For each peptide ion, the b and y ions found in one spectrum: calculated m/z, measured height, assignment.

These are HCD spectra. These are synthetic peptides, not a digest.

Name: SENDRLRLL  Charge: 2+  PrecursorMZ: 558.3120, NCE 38
132.1019 23 y(1)
217.0819 65 b(2)
245.1860 19 y(2)
301.6301 3 b(5)(2+)
331.1248 4 b(3)
335.7398 100 y(5)(2+)
393.2532 9 y(6)(2+)
401.2871 30 y(3)
436.2227 72 b(7)(2+)
446.1518 5 b(4)
450.2747 58 y(7)(2+)
492.7647 9 b(8)(2+)
514.3712 42 y(4)
514.7960 5 y(8)(2+)
602.2529 25 b(5)
715.3369 9 b(6)

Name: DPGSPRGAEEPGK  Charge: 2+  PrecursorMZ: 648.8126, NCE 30
147.1128 2 y(1)
204.1343 1 y(2)
301.1870 15 y(3)
430.2296 1 y(4)
542.7727 2 y(11)(2+)
591.2991 100 y(12)(2+)
867.3955 1 b(9)
940.4847 2 y(9)
996.4381 9 b(10)
1150.5123 1 b(12)

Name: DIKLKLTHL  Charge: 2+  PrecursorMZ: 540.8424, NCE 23
132.1019 9 y(1)
229.1183 7 b(2)
269.1608 16 y(2)
357.2133 4 b(3)
370.2085 9 y(3)
426.7869 67 y(7)(2+)
470.2973 24 b(4)
475.2951 70 b(8)(2+)
483.3289 100 y(8)(2+)
598.3923 9 b(5)
611.3875 26 y(5)
711.4763 7 b(6)
724.4716 39 y(6)
812.5240 9 b(7)
852.5665 21 y(7)

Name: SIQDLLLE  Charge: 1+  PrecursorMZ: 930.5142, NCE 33
201.1234 23 b(2)
261.1445 7 y(2)
329.1819 28 b(3)
444.2089 100 b(4)
557.2930 62 b(5)
670.3770 20 b(6)

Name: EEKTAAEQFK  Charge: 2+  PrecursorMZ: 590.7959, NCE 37
147.1128 50 y(1)
259.0925 7 b(2)
294.1812 61 y(2)
387.1874 6 b(3)
422.2398 25 y(3)
461.7533 14 y(8)(2+)
488.2351 8 b(4)
551.2824 24 y(4)
559.2722 4 b(5)
622.3195 50 y(5)
630.3093 7 b(6)
693.3566 77 y(6)
759.3519 8 b(7)
794.4043 100 y(7)
887.4105 3 b(8)
922.4993 21 y(8)

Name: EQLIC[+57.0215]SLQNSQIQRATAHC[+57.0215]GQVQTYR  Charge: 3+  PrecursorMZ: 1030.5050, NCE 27
175.1190 9 y(1)
258.1085 83 b(2)
371.1925 96 b(3)
484.2766 22 b(4)
567.2885 9 y(4)
574.7669 9 y(9)(2+)
610.2855 4 y(10)(2+)
644.3073 4 b(5)
660.8093 4 y(11)(2+)
666.3569 4 y(5)
774.3784 13 y(13)(2+)
838.4077 17 y(14)(2+)
851.4370 17 y(7)
894.9498 9 y(15)(2+)
1002.4951 17 y(17)(2+)
1011.4677 26 y(8)
1059.5165 30 y(18)(2+)
1123.5458 43 y(19)(2+)
1148.5266 17 y(9)
1180.0879 30 y(20)(2+)
1219.5637 9 y(10)
1223.6039 52 y(21)(2+)
1303.6191 100 y(22)(2+)
1320.6113 9 y(11)
1360.1613 35 y(23)(2+)
1416.7032 26 y(24)(2+)

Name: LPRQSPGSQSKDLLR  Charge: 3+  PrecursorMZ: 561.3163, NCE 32
175.1190 33 y(1)
322.7081 11 y(5)(2+)
366.2242 22 y(6)(2+)
368.7086 11 b(7)(2+)
401.2871 44 y(3)
412.2247 11 b(8)(2+)
473.7694 22 y(8)(2+)
476.2540 22 b(9)(2+)
516.3140 78 y(4)
550.8066 22 y(10)(2+)
582.3358 56 b(5)
641.3309 33 b(12)(2+)
644.4090 44 y(5)
697.8730 11 b(13)(2+)
731.4410 100 y(6)
736.4100 44 b(7)
784.9288 56 y(14)(2+)
823.4421 33 b(8)
859.4996 22 y(7)
951.5007 22 b(9)

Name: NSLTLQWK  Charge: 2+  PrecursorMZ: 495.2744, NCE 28
147.1128 7 y(1)
202.0822 36 b(2)
315.1663 19 b(3)
333.1921 26 y(2)
338.1949 2 y(5)(2+)
394.7369 3 y(6)(2+)
416.2140 4 b(4)
438.2529 2 y(7)(2+)
461.2507 13 y(3)
574.3348 29 y(4)
675.3824 100 y(5)
788.4665 65 y(6)
875.4985 15 y(7)